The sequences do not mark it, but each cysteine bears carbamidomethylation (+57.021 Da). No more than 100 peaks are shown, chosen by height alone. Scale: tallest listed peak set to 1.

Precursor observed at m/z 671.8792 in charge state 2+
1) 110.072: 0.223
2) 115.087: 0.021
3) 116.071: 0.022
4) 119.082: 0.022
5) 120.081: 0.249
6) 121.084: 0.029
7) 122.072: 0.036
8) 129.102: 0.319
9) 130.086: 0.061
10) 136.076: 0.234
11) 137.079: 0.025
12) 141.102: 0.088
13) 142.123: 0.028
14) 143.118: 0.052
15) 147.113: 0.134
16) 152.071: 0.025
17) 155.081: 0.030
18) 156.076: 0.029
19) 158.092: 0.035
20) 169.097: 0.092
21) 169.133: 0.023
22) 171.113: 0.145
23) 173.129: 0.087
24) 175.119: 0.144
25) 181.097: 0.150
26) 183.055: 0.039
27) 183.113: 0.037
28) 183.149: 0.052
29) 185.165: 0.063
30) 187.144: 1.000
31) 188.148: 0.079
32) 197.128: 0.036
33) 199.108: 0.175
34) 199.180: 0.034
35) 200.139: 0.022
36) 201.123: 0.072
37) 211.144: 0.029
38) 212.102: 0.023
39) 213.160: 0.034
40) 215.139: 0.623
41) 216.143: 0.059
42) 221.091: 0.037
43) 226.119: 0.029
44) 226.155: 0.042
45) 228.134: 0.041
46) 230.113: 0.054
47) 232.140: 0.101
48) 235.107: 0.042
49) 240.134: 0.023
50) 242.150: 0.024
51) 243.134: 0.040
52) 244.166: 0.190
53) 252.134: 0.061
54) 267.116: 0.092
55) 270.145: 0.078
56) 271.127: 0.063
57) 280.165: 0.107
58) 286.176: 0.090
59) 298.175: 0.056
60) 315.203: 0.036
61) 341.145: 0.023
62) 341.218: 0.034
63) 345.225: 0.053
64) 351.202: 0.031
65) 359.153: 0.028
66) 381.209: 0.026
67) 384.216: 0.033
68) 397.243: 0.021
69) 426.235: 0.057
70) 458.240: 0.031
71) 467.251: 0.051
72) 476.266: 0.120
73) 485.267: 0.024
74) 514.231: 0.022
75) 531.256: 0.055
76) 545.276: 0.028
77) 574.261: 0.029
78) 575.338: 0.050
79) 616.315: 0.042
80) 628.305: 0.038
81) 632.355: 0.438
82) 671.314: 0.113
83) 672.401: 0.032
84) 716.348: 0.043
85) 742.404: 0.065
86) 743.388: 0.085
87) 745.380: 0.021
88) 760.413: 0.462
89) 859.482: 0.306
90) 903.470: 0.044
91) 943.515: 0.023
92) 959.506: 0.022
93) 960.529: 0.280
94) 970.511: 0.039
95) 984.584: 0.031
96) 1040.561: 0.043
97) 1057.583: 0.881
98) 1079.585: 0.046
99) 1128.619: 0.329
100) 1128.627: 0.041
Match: TIAPTVQGVMIGR
Certainty: 99%
Modifications: none | Calculated monoisotopic mass: 1341.7439 Da | Precursor error: -0.0 ppm | Backbone bonds with an ion: 11 of 12 | Neutral mass: 1341.744 Da
Assigned peaks: {"141.102": "internal AP-28", "143.118": "internal IG-28", "158.092": "y1-17", "169.097": "internal AP", "171.113": "internal IG", "173.129": "internal TV-28", "175.119": "y1", "181.097": "internal PT-18", "183.113": "internal TV-18", "187.144": "a2", "188.148": "a2 13C", "197.128": "b2-18", "199.108": "internal PT", "200.139": "internal VQ-28", "201.123": "internal TV", "215.139": "b2", "216.143": "b2 13C", "228.134": "internal VQ", "232.140": "y2", "252.134": "internal APT-18", "270.145": "internal APT", "280.165": "internal PTV-18", "286.176": "b3", "298.175": "internal PTV", "345.225": "y3", "426.235": "internal PTVQ", "476.266": "y4", "575.338": "y5", "632.355": "y6", "743.388": "y7-17", "760.413": "y7", "859.482": "y8", "960.529": "y9", "1040.561": "y10-17", "1057.583": "y10", "1128.619": "y11"}

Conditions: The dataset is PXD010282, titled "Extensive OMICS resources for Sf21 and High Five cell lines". The study's record names Spodoptera frugiperda and Trichoplusia ni. Sample conditions: strain: Sf21; material: cells; extract: tryptic peptides, high pH reversed-phase prefractionated; method: MaxQuant Andromeda peak list, HCD FTMS. Enzymatic digestion was performed using trypsin. Fragments with a clear isotope pattern were recalculated as singly charged ions.